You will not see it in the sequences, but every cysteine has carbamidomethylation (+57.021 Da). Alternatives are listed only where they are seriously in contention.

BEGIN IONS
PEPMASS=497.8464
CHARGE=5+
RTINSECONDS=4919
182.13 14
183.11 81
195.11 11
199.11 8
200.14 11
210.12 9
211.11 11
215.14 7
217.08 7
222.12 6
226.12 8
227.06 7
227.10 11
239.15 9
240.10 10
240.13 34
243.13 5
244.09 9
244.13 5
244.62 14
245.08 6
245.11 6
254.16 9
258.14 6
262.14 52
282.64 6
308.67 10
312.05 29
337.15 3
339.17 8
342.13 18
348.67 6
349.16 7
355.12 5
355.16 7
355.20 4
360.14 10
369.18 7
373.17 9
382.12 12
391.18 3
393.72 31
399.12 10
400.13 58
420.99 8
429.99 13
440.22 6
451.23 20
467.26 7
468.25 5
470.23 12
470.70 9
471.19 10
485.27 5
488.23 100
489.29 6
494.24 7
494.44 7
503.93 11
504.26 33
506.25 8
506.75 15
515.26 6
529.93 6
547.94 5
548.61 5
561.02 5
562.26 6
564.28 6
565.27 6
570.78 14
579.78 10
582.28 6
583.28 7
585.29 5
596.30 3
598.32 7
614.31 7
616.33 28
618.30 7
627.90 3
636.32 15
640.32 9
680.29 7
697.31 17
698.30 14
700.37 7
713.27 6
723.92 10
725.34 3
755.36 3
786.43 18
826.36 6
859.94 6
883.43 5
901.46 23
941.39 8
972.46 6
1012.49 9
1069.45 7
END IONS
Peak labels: {"int(PE-CO)": 199.11, "a2": 200.14, "b2-H2O": 210.12, "b2-NH3": 211.11, "int(IE-CO)": 215.14, "int(DE-CO)": 217.08, "int(DE-H2O)": 227.06, "int(PE)": 227.10, "int(EK-H2O)": 240.13, "int(IE)": 243.13, "int(DQ)": 244.09, "y2-H2O": 244.13, "y4++": 244.62, "int(DE)": 245.08, "y2-NH3": 245.11, "int(EK)": 258.14, "y2": 262.14, "y5++": 308.67, "b3-H2O": 339.17, "int(PED)": 342.13, "b6-H2O++": 348.67, "b6-NH3++": 349.16, "int(KPE)": 355.20, "y3-H2O": 373.17, "y3": 391.18, "y7++": 393.72, "y8++": 451.23, "b4-NH3": 468.25, "b8-H2O++": 470.70, "b8-NH3++": 471.19, "b4": 485.27, "y4": 488.23, "precursor-H2O^5": 494.24, "precursor-NH3^5": 494.44, "y9-H2O++": 506.25, "y9-NH3++": 506.75, "y9++": 515.26, "y10-H2O++": 570.78, "y10++": 579.78, "b5-NH3": 582.28, "y5-H2O": 598.32, "y5": 616.33, "y11++": 636.32, "b6-NH3": 697.31, "y12++": 700.37, "y7": 786.43, "b7-NH3": 826.36, "y8": 901.46, "b8-NH3": 941.39, "y9-NH3": 1012.49, "b9-NH3": 1069.45}
Proposed sequence: QVEKNDEDQKIEQDGIKPEDK
Reliability: 99%
Elemental formula: C103H169N29O42; Calculated mass: 2484.1980 Da; Mass error: -1.0 ppm; Matched intensity: 56%; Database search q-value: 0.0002; Protein: Neuromodulin (GAP43, H9EVC8); Protein positions: 10-30; Order not fixed by the main ion series: Q1-K4, N5-Q9, G15-I16, D20-K21

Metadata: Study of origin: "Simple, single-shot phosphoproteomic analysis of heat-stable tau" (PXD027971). The study's record names Macaca mulatta and Rattus norvegicus. The sample: material: dorsolateral prefrontal cortex; time: 15.5 years of age; age group: young; extract: heat-stable fraction, TiO2 phosphopeptide enrichment. Protein cleavage by trypsin. Spectrometer: Q Exactive.